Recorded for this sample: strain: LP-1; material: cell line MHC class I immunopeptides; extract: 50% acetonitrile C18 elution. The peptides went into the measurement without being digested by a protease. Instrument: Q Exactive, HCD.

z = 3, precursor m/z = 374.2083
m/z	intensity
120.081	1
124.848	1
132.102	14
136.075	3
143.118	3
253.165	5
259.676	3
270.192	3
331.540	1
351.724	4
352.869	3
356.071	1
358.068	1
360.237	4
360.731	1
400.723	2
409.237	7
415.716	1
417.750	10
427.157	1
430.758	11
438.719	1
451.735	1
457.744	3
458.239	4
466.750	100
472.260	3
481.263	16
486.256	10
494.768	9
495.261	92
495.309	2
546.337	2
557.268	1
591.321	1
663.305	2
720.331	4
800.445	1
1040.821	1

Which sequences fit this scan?
1. LRYLRDDGL	almost certain

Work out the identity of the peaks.
132.102	y1
136.075	immonium Y
253.165	b2-NH3
270.192	b2
351.724	b5²⁺
400.723	b6-NH3²⁺
409.237	b6²⁺
457.744	b7-H2O²⁺
458.239	b7-NH3²⁺
466.750	b7²⁺
486.256	b8-H2O²⁺
495.261	b8²⁺
546.337	b4
557.268	y5-H2O
800.445	b6-NH3

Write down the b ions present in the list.
b2, b4, b5, b6, b7 and b8.